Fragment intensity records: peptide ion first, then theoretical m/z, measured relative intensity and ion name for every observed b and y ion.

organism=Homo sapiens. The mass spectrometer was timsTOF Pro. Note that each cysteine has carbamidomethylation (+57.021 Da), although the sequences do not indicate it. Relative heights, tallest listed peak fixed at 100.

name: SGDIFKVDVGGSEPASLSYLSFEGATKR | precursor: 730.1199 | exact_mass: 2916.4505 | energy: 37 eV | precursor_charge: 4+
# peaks
260.088 / 9.1 "b3"
373.172 / 67.6 "b4"
520.240 / 37.5 "b5"
532.320 / 74.4 "y5"
538.275 / 50.7 "b11++"
629.825 / 26.9 "y11++"
646.312 / 35.2 "b13++"
648.335 / 30.6 "b6"
661.363 / 41.1 "y6"
686.367 / 38.8 "y12++"
729.883 / 29.2 "y13++"
747.404 / 38.8 "b7"
765.402 / 40.2 "y14++"
808.431 / 15.1 "y7"
813.928 / 100.0 "y15++"
862.430 / 22.8 "b8"
878.449 / 27.4 "y16++"
895.463 / 34.7 "y8"
961.499 / 42.5 "b9"
978.987 / 46.1 "y19++"
1008.547 / 27.9 "y9"
1018.520 / 20.1 "b10"
1028.521 / 39.7 "y20++"
1075.542 / 15.5 "b11"
1135.569 / 40.2 "y22++"
1162.574 / 32.4 "b12"
1171.611 / 21.9 "y10"
1258.643 / 26.0 "y11"
1291.616 / 36.5 "b13"
1529.796 / 19.2 "y14"

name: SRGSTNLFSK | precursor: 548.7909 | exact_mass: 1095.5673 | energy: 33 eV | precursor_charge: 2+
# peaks
381.213 / 59.0 "y3"
489.242 / 81.0 "b5"
494.297 / 100.0 "y4"
603.284 / 20.0 "b6"
709.388 / 60.0 "y6"
716.369 / 75.0 "b7"
796.420 / 69.0 "y7"
853.441 / 73.0 "y8"
863.437 / 78.0 "b8"

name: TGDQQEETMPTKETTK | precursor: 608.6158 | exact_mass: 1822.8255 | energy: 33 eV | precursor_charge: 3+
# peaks
349.208 / 52.2 "y3"
402.727 / 100.0 "y7++"
478.251 / 58.2 "y4"
647.813 / 50.7 "y11++"
707.393 / 56.7 "y6"
711.843 / 43.3 "y12++"
804.446 / 56.7 "y7"
833.385 / 80.6 "y14++"
1165.577 / 20.2 "y10"

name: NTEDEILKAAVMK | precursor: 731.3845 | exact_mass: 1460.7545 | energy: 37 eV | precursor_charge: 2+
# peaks
278.153 / 100.0 "y2"
377.222 / 94.7 "y3"
460.167 / 44.2 "b4"
519.296 / 85.8 "y5"
589.210 / 54.0 "b5"
647.391 / 56.6 "y6"
702.294 / 53.1 "b6"
760.475 / 63.7 "y7"
815.378 / 46.9 "b7"
873.559 / 86.7 "y8"
943.473 / 40.7 "b8"
1002.602 / 81.4 "y9"
1014.510 / 18.6 "b9"
1085.547 / 30.1 "b10"
1117.629 / 79.6 "y10"
1246.671 / 54.0 "y11"

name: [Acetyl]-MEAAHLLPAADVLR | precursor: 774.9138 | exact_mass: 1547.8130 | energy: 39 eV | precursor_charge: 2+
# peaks
374.138 / 53.8 "b3"
387.271 / 43.4 "y3"
445.175 / 30.1 "b4"
502.298 / 47.0 "y4"
582.234 / 100.0 "b5"
695.318 / 44.6 "b6"
741.425 / 51.4 "y7"
808.402 / 54.6 "b7"
854.509 / 58.6 "y8"
967.594 / 28.9 "y9"
1104.652 / 18.5 "y10"
1175.690 / 27.7 "y11"